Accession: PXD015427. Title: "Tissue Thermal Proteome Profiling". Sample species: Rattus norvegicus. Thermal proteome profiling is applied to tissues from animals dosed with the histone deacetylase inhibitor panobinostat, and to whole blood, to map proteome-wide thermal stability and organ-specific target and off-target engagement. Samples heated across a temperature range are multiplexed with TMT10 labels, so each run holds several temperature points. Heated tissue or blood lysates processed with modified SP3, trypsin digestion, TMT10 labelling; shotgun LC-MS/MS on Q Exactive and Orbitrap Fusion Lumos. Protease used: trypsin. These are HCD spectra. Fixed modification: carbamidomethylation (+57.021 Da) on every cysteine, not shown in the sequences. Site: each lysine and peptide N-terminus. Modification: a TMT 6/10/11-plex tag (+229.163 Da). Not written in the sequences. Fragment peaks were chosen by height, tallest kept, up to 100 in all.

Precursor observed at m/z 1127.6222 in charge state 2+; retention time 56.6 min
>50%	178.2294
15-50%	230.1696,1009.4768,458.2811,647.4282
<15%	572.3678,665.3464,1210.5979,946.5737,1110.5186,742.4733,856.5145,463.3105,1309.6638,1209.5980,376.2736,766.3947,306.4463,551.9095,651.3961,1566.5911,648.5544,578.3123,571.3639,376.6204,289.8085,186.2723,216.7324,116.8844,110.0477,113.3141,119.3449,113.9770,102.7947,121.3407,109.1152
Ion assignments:
230.1696: intact tag
376.2736: y1
463.3105: y2
578.3123: b4
647.4282: y4
665.3464: b5
766.3947: b6
946.5737: y7
1009.4768: b8
1110.5186: b9
1209.5980: b10
1210.5979: b10 iso1
Possible peptides: {"GGFSSTQDTVVALDALSK": "high"}
Mods: only the fixed ones
Elemental formula: C93[13C]8H166N22[15N]2O33
Calculated monoisotopic mass: 2253.2258 Da
Precursor mass error: +1.8 ppm
Explained intensity: 40%
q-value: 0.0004
Observed mass: 2253.230 Da